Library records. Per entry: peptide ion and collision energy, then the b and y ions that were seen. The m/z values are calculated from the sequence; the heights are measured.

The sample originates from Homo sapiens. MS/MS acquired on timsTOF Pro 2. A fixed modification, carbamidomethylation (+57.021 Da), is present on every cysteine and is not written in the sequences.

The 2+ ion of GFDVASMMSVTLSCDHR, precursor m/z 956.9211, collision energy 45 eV
312.178(470) <y2>
320.124(842) <b3>
419.193(823) <b4>
427.205(196) <y3>
490.230(979) <b5>
577.262(509) <b6>
587.235(725) <y4>
674.267(920) <y5>
708.302(431) <b7>
787.352(490) <y6>
839.343(196) <b8>
888.399(509) <y7>
1074.500(999) <y9>
1205.540(450) <y10>

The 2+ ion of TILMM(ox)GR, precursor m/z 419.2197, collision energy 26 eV
215.139(124) <b2>
232.140(92) <y2>
379.176(251) <y3>
510.216(882) <y4>
623.300(999) <y5>
736.384(247) <y6>

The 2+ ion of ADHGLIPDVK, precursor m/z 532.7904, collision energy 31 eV
246.181(372) <y2>
324.130(999) <b3>
458.261(117) <y4>
494.236(648) <b5>
607.320(404) <b6>
684.429(361) <y6>
741.451(361) <y7>

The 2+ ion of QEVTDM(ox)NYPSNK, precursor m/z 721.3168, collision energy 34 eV
348.188(88) <y3>
357.177(105) <b3>
445.241(999) <y4>
573.251(88) <b5>
608.304(105) <y5>
720.287(377) <b6>
869.382(228) <y7>
984.409(184) <y8>
997.393(88) <b8>
1085.457(105) <y9>
1184.525(210) <y10>

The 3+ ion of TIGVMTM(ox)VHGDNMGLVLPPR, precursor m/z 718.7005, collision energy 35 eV
272.160(741) <b3>
272.172(370) <y2>
369.224(999) <y3>
371.229(660) <b4>
482.309(741) <y4>
493.744(838) <b9(2+)>
498.787(774) <y9(2+)>
581.377(500) <y5>
653.340(886) <y12(2+)>
694.461(161) <y6>
730.820(677) <b14(2+)>
751.482(161) <y7>
787.362(370) <b15(2+)>
836.896(532) <b16(2+)>
882.523(435) <y8>
892.436(999) <y16(2+)>
893.438(532) <b17(2+)>
941.965(322) <b18(2+)>
941.970(370) <y17(2+)>
970.481(790) <y18(2+)>
1168.614(354) <y11>

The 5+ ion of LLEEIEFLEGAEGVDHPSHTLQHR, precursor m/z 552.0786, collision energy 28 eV
356.218(999) <b3>
440.236(602) <y3>
485.261(371) <b4>
488.260(141) <y8(2+)>
553.320(269) <y4>
556.789(960) <y9(2+)>
598.345(512) <b5>
614.302(563) <y10(2+)>
654.368(128) <y5>
692.347(563) <y12(2+)>
727.387(141) <b6>
874.456(346) <b7>

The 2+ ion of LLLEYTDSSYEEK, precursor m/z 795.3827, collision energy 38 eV
227.175(676) <b2>
276.155(145) <y2>
340.259(547) <b3>
405.198(115) <y3>
469.302(640) <b4>
568.261(264) <y4>
632.365(278) <b5>
655.293(248) <y5>
733.413(86) <b6>
742.325(552) <y6>
848.440(81) <b7>
857.352(999) <y7>
935.472(86) <b8>
958.400(879) <y8>
1022.504(144) <b9>
1121.463(906) <y9>
1250.506(499) <y10>
1314.610(18) <b11>
1363.590(249) <y11>
1443.653(45) <b12>
1476.674(23) <y12>

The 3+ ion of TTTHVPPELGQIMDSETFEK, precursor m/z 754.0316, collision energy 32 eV
327.161(409) <y5(2+)>
367.695(568) <b7(2+)>
423.224(174) <y3>
432.217(492) <b8(2+)>
441.209(310) <b4>
488.759(469) <b9(2+)>
493.710(469) <y8(2+)>
517.269(318) <b10(2+)>
524.271(681) <y4>
540.278(999) <b5>
550.252(674) <y9(2+)>
581.299(999) <b11(2+)>
614.282(356) <y10(2+)>
637.330(114) <b6>
637.841(848) <b12(2+)>
642.792(379) <y11(2+)>
653.314(310) <y5>
699.334(447) <y12(2+)>
703.361(538) <b13(2+)>
734.383(295) <b7>
740.346(394) <y6>
760.874(401) <b14(2+)>
804.390(356) <b15(2+)>
855.373(462) <y7>
860.909(371) <y15(2+)>
863.426(764) <b8>
868.912(114) <b16(2+)>
919.435(325) <b17(2+)>
976.510(212) <b9>
986.414(628) <y8>
1033.531(280) <b10>
1057.491(151) <b19(2+)>
1099.498(310) <y9>
1161.590(363) <b11>
1227.556(340) <y10>

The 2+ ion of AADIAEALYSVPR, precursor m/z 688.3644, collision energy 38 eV
258.108(545) <b3>
272.172(327) <y2>
371.193(445) <b4>
371.240(91) <y3>
442.230(390) <b5>
458.272(454) <y4>
571.272(336) <b6>
621.336(481) <y5>
642.309(618) <b7>
734.420(999) <y6>
755.393(91) <b8>
805.457(790) <y7>
934.499(372) <y8>
1005.536(500) <y9>
1118.620(191) <y10>